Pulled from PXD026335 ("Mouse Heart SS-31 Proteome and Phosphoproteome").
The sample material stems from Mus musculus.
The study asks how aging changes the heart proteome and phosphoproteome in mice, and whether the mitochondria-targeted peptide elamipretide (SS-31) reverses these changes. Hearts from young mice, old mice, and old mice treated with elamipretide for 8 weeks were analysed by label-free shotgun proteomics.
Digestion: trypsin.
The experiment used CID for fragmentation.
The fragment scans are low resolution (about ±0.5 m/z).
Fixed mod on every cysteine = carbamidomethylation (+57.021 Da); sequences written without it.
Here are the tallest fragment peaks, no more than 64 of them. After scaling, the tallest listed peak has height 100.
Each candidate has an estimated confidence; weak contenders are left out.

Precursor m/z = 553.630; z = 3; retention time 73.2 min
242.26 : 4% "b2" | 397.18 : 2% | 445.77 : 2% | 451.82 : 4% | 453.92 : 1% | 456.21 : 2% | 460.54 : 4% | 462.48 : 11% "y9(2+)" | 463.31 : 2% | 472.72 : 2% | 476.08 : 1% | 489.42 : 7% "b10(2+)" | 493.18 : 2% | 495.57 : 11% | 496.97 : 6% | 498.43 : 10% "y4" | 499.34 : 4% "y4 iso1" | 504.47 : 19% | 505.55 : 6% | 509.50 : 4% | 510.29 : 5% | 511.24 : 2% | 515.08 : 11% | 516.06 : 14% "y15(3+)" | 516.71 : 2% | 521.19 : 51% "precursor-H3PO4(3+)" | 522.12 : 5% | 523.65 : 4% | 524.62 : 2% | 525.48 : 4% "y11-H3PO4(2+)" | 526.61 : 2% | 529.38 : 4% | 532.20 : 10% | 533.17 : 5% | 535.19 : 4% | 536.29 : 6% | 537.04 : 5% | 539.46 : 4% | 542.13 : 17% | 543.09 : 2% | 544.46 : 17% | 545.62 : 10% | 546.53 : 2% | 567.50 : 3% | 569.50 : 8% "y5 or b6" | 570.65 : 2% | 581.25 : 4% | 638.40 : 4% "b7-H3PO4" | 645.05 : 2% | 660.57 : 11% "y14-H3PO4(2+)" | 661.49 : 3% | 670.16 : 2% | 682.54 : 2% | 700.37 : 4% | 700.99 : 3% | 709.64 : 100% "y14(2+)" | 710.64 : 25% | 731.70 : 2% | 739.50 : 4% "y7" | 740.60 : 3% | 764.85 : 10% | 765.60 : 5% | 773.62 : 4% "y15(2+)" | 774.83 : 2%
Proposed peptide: IQGGRGS(ph)PSGLAPILR, 95%
Elemental formula: C68H120N23O23P | Calculated monoisotopic mass: 1657.8665 Da | Matched intensity: 48% | Precursor neutral mass: 1657.868 Da